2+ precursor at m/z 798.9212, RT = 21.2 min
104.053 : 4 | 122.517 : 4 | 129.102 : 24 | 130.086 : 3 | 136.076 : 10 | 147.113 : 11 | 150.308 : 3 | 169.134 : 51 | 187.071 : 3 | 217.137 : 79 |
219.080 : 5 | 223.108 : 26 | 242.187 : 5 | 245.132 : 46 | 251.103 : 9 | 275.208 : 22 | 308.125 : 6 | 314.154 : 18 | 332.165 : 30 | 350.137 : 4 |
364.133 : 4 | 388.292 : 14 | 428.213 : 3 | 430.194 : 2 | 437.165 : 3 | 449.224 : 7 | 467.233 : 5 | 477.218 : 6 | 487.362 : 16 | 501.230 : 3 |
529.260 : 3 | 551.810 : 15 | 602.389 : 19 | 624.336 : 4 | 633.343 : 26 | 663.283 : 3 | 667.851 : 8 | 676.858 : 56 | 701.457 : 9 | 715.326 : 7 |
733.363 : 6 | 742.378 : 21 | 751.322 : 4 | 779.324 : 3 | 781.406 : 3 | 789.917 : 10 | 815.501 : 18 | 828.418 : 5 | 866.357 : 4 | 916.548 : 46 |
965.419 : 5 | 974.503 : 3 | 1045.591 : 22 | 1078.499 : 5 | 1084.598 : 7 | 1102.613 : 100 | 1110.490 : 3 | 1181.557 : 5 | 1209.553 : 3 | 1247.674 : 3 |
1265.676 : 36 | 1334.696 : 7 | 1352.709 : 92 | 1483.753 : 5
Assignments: 104.053 [imm. M]; 129.102 [y1-H2O]; 130.086 [y1-NH3]; 136.076 [imm. Y]; 147.113 [y1]; 187.071 [GE internal]; 217.137 [a2]; 219.080 [MS internal]; 223.108 [SY-CO internal]; 242.187 [IK internal]; 245.132 [b2]; 251.103 [SY internal]; 275.208 [y2]; 308.125 [SYG internal]; 314.154 [b3-H2O]; 332.165 [b3]; 350.137 [YGE internal]; 388.292 [y3]; 428.213 [NVDV internal]; 430.194 [TNVD internal]; 437.165 [SYGE internal]; 477.218 [b4-H2O]; 487.362 [y4]; 551.810 [y10 2+]; 602.389 [y5]; 624.336 [y11-H2O 2+]; 633.343 [y11 2+]; 663.283 [b6-H2O]; 667.851 [y12-H2O 2+]; 676.858 [y12 2+]; 701.457 [y6]; 742.378 [y13 2+]; 789.917 [parent-H2O 2+]; 815.501 [y7]; 916.548 [y8]; 1045.591 [y9]; 1084.598 [y10-H2O]; 1102.613 [y10]; 1110.490 [b10]; 1181.557 [a11]; 1209.553 [b11]; 1247.674 [y11-H2O]; 1265.676 [y11]; 1334.696 [y12-H2O]; 1352.709 [y12]; 1483.753 [y13]
Top hit: LMSYGETNVDVIKK
P(correct): 0.50
Not ruled out: LMSYGETNVDVLKK, 0.50
Leucine and isoleucine cannot be told apart here.
Measured neutral mass: 1595.828 Da

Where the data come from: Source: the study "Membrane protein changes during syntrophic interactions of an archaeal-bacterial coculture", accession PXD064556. Species listed for the study: Nitratidesulfovibrio vulgaris str. Hildenborough and Methanococcus maripaludis S2. Conditions of this sample: treatment: monoculture; material: whole cells; medium: CCMA medium, anaerobic, 37 °C; time: stationary phase. Proteins were digested with trypsin. MS/MS on Orbitrap Exploris 480, fragmentation by HCD.